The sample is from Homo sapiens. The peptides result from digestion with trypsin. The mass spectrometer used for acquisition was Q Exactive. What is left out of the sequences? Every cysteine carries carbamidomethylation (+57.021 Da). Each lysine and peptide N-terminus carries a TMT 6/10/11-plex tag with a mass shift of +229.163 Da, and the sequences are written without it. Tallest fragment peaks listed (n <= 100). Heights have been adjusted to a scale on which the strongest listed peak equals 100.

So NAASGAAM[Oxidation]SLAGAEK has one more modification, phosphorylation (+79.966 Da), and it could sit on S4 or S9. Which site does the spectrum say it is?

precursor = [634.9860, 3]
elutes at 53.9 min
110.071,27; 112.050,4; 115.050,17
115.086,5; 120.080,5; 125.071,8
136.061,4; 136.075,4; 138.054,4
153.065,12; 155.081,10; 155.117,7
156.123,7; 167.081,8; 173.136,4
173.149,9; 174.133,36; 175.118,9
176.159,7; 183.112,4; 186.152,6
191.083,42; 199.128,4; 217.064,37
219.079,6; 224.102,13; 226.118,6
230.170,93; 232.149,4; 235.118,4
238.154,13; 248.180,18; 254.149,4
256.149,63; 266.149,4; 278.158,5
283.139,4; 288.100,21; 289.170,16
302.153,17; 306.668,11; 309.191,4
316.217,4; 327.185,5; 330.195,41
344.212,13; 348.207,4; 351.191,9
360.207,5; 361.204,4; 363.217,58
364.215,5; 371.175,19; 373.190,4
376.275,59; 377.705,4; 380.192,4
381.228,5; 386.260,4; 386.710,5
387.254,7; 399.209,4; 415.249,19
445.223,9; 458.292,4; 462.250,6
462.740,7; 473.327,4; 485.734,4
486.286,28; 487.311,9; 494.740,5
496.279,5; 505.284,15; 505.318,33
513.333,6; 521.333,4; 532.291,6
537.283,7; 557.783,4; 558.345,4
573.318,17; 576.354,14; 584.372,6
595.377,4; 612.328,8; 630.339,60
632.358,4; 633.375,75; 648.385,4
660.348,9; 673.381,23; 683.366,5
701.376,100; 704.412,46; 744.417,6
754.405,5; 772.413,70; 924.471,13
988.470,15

The site of modification is S9; the peptide is NAASGAAM[Oxidation]S[Phospho]LAGAEK. Placement on S9 fits b5 at 630.339, b6 at 701.376 and b7 at 772.413; placement on S4 does not.

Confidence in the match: secure
Fragment annotation: 701.38 b6; 230.17 tag ion; 633.38 y4; 772.41 b7; 630.34 b5; 376.28 y1; 704.41 y5; 191.08 int. AM[Oxidation]-CO; 505.32 y2; 486.29 b3; 673.38 a6; 415.25 b2; 573.32 b4; 988.47 b9-H3PO4; 576.35 y3; 344.21 b1; 660.35 y12-H3PO4++; 487.31 y2-H2O; 612.33 b5-H2O; 387.25 a2; 219.08 int. AM[Oxidation]; 744.42 a7; 754.41 b7-H2O; 683.37 b6-H2O; 458.29 a3; 316.22 a1; 558.35 y3-H2O